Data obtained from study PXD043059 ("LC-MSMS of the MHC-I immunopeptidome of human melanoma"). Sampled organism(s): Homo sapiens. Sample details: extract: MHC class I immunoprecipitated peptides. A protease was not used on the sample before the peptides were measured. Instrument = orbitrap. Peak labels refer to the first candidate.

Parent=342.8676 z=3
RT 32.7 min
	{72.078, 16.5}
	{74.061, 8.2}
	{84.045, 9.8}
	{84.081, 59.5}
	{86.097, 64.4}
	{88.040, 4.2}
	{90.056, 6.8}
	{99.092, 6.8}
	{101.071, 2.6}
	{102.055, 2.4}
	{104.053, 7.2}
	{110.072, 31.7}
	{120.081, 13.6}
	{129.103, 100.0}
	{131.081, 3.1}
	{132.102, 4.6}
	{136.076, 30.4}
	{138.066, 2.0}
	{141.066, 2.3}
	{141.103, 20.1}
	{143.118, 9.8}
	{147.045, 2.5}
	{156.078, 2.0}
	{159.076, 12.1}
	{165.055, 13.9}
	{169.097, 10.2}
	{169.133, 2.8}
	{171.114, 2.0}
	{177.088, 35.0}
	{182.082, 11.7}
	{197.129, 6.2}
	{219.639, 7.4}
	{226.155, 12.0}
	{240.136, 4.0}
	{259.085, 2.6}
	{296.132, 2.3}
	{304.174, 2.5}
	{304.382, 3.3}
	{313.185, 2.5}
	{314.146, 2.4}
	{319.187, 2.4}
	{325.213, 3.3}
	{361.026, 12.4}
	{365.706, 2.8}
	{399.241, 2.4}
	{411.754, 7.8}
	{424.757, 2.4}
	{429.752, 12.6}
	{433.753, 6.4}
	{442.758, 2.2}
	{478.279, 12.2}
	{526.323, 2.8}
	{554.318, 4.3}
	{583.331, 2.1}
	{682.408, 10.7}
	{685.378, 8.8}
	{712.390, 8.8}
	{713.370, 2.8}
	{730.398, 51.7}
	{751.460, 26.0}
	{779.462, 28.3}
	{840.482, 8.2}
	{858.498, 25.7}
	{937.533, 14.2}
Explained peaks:
| m/z | ion |
|---|---|
| 90.056 | y1 +A |
| 177.088 | y2 +S |
| 314.146 | y3 +H |
| 583.331 | y5 +RL |
| 730.398 | y6 +F |
| 365.706 | y6²⁺ |
| 858.498 | y7 +K |
| 429.752 | y7²⁺ |
| 478.279 | y8²⁺ +P |
| 319.187 | y8³⁺ |
| 169.097 | b2 +AP |
| 937.533 | b8 |
| 159.076 | y2-H2O |
| 296.132 | y3-H2O |
| 712.390 | y6-H2O |
| 713.370 | y6-NH3 |
| 840.482 | y7-H2O |
| 141.103 | a2 |
| 226.155 | internal PK |
| 554.318 | internal FRLH |
| 84.081 | immonium K-NH3 |
| 86.097 | immonium L/I |
| 110.072 | immonium H |
| 120.081 | immonium F |
Peptide matches:
- APKFRLHSA | near certain
Formula: C47H75N15O11 | Mass error: +3.8 ppm | Backbone bonds with an ion: 7 of 8 | Organism: Homo sapiens